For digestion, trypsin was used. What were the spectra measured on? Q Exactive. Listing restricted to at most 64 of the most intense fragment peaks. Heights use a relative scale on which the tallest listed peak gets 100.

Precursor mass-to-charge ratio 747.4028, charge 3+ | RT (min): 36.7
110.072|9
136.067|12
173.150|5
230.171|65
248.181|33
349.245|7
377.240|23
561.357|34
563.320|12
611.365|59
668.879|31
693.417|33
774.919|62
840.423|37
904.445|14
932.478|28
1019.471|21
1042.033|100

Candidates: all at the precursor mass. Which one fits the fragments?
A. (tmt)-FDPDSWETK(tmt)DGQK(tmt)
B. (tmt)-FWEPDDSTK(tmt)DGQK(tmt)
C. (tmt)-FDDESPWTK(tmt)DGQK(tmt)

Candidate B, (tmt)-FWEPDDSTK(tmt)DGQK(tmt). Counting the matched b and y ions gives 4 for A, 10 for B and 4 for C.

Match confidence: 99%
Assignments:
  230.171 whole tag
  349.245 a1
  377.240 b1
  561.357 y3
  563.320 b2
  611.365 y7++
  668.879 y8++
  774.919 y10++
  840.423 b10++
  904.445 b5
  932.478 y12++
  1019.471 b6